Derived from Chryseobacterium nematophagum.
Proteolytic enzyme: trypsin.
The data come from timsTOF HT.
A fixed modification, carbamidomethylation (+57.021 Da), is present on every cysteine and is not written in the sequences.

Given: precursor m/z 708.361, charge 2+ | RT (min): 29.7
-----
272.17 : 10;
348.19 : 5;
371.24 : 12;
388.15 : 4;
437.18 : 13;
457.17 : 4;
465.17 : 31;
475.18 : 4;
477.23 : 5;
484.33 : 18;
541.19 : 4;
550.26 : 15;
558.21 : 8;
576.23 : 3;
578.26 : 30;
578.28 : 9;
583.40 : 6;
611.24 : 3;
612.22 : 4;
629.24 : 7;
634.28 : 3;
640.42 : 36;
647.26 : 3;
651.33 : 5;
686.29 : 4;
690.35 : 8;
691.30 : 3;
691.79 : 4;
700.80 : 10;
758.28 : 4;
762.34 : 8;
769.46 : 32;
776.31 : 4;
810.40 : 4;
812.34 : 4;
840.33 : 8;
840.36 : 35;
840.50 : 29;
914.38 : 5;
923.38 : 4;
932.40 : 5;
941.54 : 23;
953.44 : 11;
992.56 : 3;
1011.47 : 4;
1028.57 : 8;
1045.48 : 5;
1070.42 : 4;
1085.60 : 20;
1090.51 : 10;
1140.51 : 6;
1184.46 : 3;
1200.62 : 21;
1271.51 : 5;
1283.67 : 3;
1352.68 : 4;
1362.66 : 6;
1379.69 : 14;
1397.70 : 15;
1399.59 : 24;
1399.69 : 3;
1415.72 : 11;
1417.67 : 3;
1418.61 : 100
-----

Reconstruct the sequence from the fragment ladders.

With a charge of 2+, the precursor at m/z 708.361 amounts to 1414.707 Da as a neutral molecule.

The y series is read from the C-terminus and starts from water plus a proton (19.018):
y2 272.17: +253.15 = perhaps P + R (order unknown)
y3 371.24: +99.07 = V
y4 484.33: +113.09 = L/I
y5 583.40: +99.07 = V
y6 640.42: +57.02 = G
y7 769.46: +129.04 = E
y8 840.50: +71.04 = A
y9 941.54: +101.04 = T
y10 1028.57: +87.03 = S
y11 1085.60: +57.03 = G
y12 1200.62: +115.02 = D
Taking the last y ion from MH+ leaves 215.09 = perhaps N + T, or Q + S (order unknown)

b series, read from the N-terminus, beginning at a proton (1.007):
b? 388.15: +387.14 = an unresolved gap
b? 475.18: +87.03 = S
b? 576.23: +101.05 = T
b? 647.26: +71.03 = A
b? 776.31: +129.05 = E
b? 932.40: +156.09 = perhaps R, or G + V (order unknown)
b? 1045.48: +113.08 = L/I
Subtracting water and the last b ion from MH+: 352.22 = an unresolved gap

From these steps alone: [215.09]DGSTAEGVLV[253.15]. I and L are not distinguished.

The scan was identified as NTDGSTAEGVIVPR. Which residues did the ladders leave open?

Gap 215.09 -> NT (215.091)
Gap 253.15 -> PR (253.154)
Peptide mass: 1414.705 Da (calculated).

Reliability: 99%
Labelled peaks:
640.42,y6
769.46,y7
840.50,y8
941.54,y9
1200.62,y12
1085.60,y11
484.33,y4
371.24,y3
1415.72,prec
272.17,y2
1028.57,y10
558.21,b6-H2O
583.40,y5
1045.48,b11
932.40,b10
914.38,b10-H2O
651.33,y13++
457.17,b5-H2O
776.31,b8
388.15,b4
475.18,b5
1283.67,y13-H2O
647.26,b7
576.23,b6